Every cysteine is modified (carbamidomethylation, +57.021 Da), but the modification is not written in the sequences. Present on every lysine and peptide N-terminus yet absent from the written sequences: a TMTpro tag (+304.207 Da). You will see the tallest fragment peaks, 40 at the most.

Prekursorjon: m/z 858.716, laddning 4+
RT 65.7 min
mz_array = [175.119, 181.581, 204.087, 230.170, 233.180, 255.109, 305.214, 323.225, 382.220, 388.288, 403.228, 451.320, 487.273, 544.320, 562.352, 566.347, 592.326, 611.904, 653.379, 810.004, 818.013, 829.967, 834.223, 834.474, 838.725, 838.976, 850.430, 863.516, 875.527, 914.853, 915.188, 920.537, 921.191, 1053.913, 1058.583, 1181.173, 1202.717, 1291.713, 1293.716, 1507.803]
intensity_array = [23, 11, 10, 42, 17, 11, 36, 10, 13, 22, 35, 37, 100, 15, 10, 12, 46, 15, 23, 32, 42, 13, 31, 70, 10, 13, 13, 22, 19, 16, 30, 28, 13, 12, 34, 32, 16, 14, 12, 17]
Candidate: TADGRVS(+79.97)PAGGTLDDKPKEQLQR, good
Modified residues: phosphorylation on S7; Share of listed intensity explained: 49%; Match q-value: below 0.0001; From protein: HMG box transcription factor BBX (BBX, Q8WY36); Protein positions: 838-860; Residues whose order the peaks leave open: T1-D3, G4-R5, V6-S7, P8-D14, P17-E19, Q20-Q22
Explained peaks: y1 (175.12) | whole tag (305.21) | b5^2 (403.23) | b7-98^2 (487.27) | y4 (544.32) | b3 (592.33) | y8^2 (818.01) | precursor-98^4 (834.22) | precursor-98^4+i (834.47) | b15-98^2 (850.43) | y9^2 (875.53) | y16^2 (1181.17) | y7 (1202.72)

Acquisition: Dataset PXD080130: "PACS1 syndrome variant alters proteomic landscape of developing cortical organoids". Taxonomy: Homo sapiens. Sample details: material: cortical organoids. Proteolysis: trypsin. The peptide ions were fragmented by HCD; the mass spectrometer was Orbitrap Fusion Lumos.